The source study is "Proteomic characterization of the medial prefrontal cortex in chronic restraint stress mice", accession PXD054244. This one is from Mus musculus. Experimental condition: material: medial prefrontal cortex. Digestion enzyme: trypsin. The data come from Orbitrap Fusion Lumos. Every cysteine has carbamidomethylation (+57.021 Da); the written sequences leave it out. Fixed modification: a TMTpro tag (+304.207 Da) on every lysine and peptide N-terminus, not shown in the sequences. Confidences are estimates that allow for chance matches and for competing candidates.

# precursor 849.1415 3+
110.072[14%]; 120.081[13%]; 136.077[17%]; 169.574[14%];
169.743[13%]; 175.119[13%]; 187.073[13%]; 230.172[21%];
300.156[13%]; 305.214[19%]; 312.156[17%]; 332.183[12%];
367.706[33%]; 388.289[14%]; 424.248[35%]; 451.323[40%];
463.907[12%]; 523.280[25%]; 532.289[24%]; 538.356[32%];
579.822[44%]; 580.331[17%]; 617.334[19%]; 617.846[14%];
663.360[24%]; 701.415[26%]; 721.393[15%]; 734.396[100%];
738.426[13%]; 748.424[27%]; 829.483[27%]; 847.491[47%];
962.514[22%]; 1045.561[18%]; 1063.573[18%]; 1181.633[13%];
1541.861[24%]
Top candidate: EASAAIDTLGEALVAGAYSK
Confidence: 90%
Modifications: only the fixed ones | Chemical formula: C100[13C]14H187N23[15N]4O37 | Error: +3.7 ppm | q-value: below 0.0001 | Residues whose order the peaks leave open: E1-A4, L9-A15, G16-A17
Peak labels:
110.072[14%] unknown; 120.081[13%] unknown; 136.077[17%] immonium Y; 169.574[14%] unknown;
169.743[13%] unknown; 175.119[13%] unknown; 187.073[13%] int(GE); 230.172[21%] unknown;
300.156[13%] int(AID); 305.214[19%] intact tag; 312.156[17%] unknown; 332.183[12%] unknown;
367.706[33%] unknown; 388.289[14%] unknown; 424.248[35%] unknown; 451.323[40%] y1+;
463.907[12%] unknown; 523.280[25%] unknown; 532.289[24%] unknown; 538.356[32%] y2+;
579.822[44%] unknown; 580.331[17%] unknown; 617.334[19%] unknown; 617.846[14%] unknown;
663.360[24%] b4+; 701.415[26%] y3+; 721.393[15%] unknown; 734.396[100%] b5+;
738.426[13%] unknown; 748.424[27%] unknown; 829.483[27%] y5+; 847.491[47%] b6+;
962.514[22%] b7+; 1045.561[18%] b8-H2O+; 1063.573[18%] b8+; 1181.633[13%] unknown;
1541.861[24%] unknown